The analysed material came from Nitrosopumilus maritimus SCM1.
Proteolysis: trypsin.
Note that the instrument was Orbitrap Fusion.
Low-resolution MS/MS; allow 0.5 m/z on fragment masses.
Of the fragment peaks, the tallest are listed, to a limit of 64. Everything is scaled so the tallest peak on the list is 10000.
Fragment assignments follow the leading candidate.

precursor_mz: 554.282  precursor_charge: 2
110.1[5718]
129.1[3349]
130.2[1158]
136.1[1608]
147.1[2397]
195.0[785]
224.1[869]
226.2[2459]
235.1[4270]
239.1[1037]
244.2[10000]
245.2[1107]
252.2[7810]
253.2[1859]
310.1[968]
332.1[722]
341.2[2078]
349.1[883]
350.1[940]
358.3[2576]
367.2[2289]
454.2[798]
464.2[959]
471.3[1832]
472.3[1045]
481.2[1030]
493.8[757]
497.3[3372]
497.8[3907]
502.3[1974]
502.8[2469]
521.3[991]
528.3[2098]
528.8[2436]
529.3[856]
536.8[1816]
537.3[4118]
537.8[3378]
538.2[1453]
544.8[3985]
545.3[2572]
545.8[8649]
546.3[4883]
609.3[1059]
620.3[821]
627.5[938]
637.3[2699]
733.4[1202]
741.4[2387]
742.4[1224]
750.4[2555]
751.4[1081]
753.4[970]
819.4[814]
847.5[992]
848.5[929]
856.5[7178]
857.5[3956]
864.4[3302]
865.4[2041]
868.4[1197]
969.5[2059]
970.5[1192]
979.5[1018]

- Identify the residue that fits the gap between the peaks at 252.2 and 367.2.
  For a gap of 115.0, the match is aspartate (D), with residue mass 115.0.

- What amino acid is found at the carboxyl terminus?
  It is lysine (K).

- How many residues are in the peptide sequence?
  A total of 10 residues.

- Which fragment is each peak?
  H immonium: 110.1
y1-H2O: 129.1
y1: 147.1
a2: 224.1
y2-H2O: 226.2
b2-NH3: 235.1
y2: 244.2
b2: 252.2
y3-NH3: 341.2
b3-H2O: 349.1
b3-NH3: 350.1
y3: 358.3
b3: 367.2
y4-NH3: 454.2
b4-NH3: 464.2
y4: 471.3
b4: 481.2
y9²⁺: 497.3
b5-NH3: 521.3
p-H2O²⁺: 544.8
b6-NH3: 620.3
y6: 627.5
b6: 637.3
b7-NH3: 733.4
y7: 741.4
y7 13C: 742.4
b7: 750.4
b7 13C: 751.4
b8-NH3: 847.5
y8: 856.5
y8 13C: 857.5
b8: 864.4
b8 13C: 865.4

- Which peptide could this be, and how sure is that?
  NHDNGVLNPK
Match confidence: very high, 99%

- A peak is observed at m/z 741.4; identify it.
  Ion y7 is the peak at m/z 741.4: the last 7 residues (NGVLNPK), charge 1+.

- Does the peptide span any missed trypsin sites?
  No site was missed.

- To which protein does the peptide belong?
  Propanoyl-CoA C-acyltransferase (Nmar_1631, A9A649), residues 173 to 182.

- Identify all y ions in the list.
  y1, y2, y3, y4, y6, y7, y8 and y9.